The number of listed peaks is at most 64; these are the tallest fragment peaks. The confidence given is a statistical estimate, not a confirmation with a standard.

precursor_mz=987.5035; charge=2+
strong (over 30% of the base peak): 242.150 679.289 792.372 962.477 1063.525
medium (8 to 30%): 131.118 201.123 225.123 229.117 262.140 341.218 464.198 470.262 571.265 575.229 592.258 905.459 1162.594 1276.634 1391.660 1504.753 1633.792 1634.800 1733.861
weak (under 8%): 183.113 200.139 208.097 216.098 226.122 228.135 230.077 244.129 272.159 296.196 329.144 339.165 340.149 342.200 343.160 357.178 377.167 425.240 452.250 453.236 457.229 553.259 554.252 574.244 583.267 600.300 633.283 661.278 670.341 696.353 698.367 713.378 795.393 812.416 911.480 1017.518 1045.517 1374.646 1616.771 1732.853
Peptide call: LQVELDNVTGLLSQSDS[Formyl]K
How sure: 0.90
Alternative assignments: -
Modifications: formylation on S17
Precursor mass error: -1.5 ppm
Share of listed intensity explained: 88%
Bond coverage: 15 of 17
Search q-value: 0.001
Order not shown by the fragments: L1-Q2, S17-K18
Peak annotations: 183.11 internal-VT-18, 200.14 internal-QV-28, 201.12 internal-VT, 216.10 internal-SQ, 225.12 b2-17, 228.14 internal-QV, 229.12 internal-VE, 230.08 internal-DN, 242.15 b2, 244.13 y2-18, 262.14 y2, 272.16 internal-TGL, 329.14 internal-DNV, 339.17 internal-QVE-18, 341.22 b3, 342.20 internal-VEL, 343.16 internal-LDN, 357.18 internal-QVE, 377.17 y3, 452.25 b4-18, 453.24 b4-17, 457.23 internal-VELD, 464.20 y4, 470.26 b4, 574.24 y5-18, 575.23 y5-17, 592.26 y5, 661.28 y6-18, 679.29 y6, 698.37 b6, 792.37 y7, 795.39 b7-17, 812.42 b7, 905.46 y8, 911.48 b8, 962.48 y9, 1045.52 y10-18, 1063.53 y10, 1162.59 y11, 1276.63 y12, 1374.65 y13-17, 1391.66 y13, 1504.75 y14, 1616.77 y15-17, 1633.79 y15, 1634.80 y15 13C, 1732.85 y16, 1733.86 y16 13C

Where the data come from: Digestion enzyme: trypsin. The spectra come from Orbitrap Fusion Lumos, and fragmentation was by HCD.